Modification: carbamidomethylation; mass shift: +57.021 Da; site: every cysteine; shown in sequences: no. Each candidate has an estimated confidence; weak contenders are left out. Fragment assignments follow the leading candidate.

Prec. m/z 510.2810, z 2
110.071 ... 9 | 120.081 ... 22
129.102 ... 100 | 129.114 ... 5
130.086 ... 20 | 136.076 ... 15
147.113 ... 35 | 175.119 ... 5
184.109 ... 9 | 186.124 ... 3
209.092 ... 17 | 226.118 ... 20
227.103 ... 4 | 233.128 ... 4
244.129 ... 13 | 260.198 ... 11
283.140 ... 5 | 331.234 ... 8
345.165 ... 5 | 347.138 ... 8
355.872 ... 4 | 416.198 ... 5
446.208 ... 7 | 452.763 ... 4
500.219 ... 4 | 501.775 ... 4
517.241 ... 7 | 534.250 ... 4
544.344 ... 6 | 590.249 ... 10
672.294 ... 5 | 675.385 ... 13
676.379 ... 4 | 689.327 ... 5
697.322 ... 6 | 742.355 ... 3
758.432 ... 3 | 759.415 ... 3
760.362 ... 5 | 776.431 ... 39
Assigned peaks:
  147.11 y1 +K
  260.20 y2 +I
  331.23 y3 +A
  544.34 y5 +NV
  675.39 y6 +M
  776.43 y7 +T
  452.76 y8++ +K
  244.13 b2 +DK
  689.33 b6
  345.17 b6++
  760.36 b7 +A
  129.10 y1-H2O
  130.09 y1-NH3
  226.12 b2-H2O
  227.10 b2-NH3
  672.29 b6-NH3
  742.36 b7-H2O
  347.14 internal-TMN
  416.20 internal-MNVA
  446.21 internal-TMNV
Possible peptides: {"DKTMNVAIK": 0.99}
Modified residues: none
Molecular formula: C43H78N12O14S
Monoisotopic mass: 1018.5481 Da
Error: -0.7 ppm
Cleavages seen: 7 of 8
Observed mass: 1018.547 Da

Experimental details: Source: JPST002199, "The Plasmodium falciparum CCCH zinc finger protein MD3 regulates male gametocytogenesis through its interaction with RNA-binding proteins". The peptides come from proteins digested with trypsin. Fragmentation technique: HCD.